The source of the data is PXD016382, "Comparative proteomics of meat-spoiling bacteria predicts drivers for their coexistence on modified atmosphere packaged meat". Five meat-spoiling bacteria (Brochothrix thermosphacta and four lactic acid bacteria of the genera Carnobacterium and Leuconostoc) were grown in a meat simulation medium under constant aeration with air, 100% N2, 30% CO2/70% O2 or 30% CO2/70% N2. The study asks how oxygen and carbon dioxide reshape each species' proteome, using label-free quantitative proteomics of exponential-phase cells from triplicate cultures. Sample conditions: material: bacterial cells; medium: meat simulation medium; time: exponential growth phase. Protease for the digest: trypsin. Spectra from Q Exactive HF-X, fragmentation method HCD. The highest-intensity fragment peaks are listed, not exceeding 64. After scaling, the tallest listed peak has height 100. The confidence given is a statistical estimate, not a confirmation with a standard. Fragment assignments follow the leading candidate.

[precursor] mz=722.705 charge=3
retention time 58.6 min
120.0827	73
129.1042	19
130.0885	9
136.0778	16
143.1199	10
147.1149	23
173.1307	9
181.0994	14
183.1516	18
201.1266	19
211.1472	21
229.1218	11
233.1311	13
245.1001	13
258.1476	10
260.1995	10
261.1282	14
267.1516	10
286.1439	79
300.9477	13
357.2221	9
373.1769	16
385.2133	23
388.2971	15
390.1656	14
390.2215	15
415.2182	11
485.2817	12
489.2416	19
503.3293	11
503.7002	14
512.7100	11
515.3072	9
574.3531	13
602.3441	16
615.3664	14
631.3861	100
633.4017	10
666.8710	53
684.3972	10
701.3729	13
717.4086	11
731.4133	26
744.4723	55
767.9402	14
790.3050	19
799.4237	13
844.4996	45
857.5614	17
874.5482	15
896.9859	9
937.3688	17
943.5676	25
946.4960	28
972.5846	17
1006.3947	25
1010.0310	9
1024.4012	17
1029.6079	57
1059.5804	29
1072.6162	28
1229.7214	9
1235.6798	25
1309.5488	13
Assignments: y1 +K = 147.1149; y2 +L = 260.1995; y3 +K = 388.2971; y4 +D = 503.3293; y5 +A = 574.3531; y6 +G = 631.3861; y7 +L = 744.4723; y8 +L = 857.5614; y9 +D = 972.5846; y10 +G = 1029.6079; y10 2+ = 515.3072; y12 +SL = 1229.7214; y12 2+ = 615.3664; y14 2+ +GF = 717.4086; y15 2+ +T = 767.9402; y17 2+ +EE = 896.9859; y19 2+ +PE = 1010.0310; b2 +M[+15.9949]P = 245.1001; b7 = 790.3050; b8 +F = 937.3688; b9 +S = 1024.4012; b12 +LGD = 1309.5488; y1-H2O = 129.1042; y1-NH3 = 130.0885; b2-CH4SO = 181.0994; b9-H2O = 1006.3947; p-CH4SO 3+ = 701.3729; int(SL-CO) = 173.1307; int(SL) = 201.1266; int(DL) = 229.1218; int(SLG) = 258.1476; int(SLGD) = 373.1769; Imm-F = 120.0827
Top hit: M[+15.9949]PEEETGFSLGDLLGADKLK
Match probability: 0.99
Competing matches: none in contention
Molecular formula: C94H152N22O34S; Monoisotopic mass: 2165.0562 Da; Intensity explained: 52%; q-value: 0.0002; Protein: 30S ribosomal protein S1 (rpfA, A0A1D2LUN4); Position in protein: 368-387; Neutral mass: 2165.093 Da; Residues whose order the peaks leave open: none
Likely co-fragmented peptide: GDLVLFDLGVMHK, charge 2, m/z 722.40; its peaks: b3 = 286.1439; b4 = 385.2133; y3 = 415.2182; y6 = 684.3972; y7 = 799.4237; y8 = 946.4960; y9 = 1059.5804